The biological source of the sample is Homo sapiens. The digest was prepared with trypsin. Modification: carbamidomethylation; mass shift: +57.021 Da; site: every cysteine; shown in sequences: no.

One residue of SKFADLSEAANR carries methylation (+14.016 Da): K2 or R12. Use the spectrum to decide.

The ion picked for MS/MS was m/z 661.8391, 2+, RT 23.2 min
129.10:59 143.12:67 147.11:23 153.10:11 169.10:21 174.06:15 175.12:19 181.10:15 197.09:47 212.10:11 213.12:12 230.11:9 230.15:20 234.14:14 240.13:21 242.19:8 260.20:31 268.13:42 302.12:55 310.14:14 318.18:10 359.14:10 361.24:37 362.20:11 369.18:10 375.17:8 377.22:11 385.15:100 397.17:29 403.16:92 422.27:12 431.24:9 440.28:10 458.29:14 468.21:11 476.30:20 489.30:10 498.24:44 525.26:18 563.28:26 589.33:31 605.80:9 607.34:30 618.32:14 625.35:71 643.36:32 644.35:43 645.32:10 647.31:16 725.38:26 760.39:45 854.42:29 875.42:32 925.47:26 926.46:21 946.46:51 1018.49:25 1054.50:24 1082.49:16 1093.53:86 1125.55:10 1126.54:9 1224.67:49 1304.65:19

K2 is the modified position, so the peptide reads SK(+14.02)FADLSEAANR. Modification at K2 explains y7 at 760.39, y9 at 946.46 and y10 at 1093.53; modification at R12 does not.

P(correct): 0.90
Marked peaks: y1 175.12, b2-NH3 213.12, b2 230.15, b3 377.22, y4 431.24, b5 563.28, y11^2+ 618.32, y6 647.31, y7 760.39, y8 875.42, y9 946.46, y10 1093.53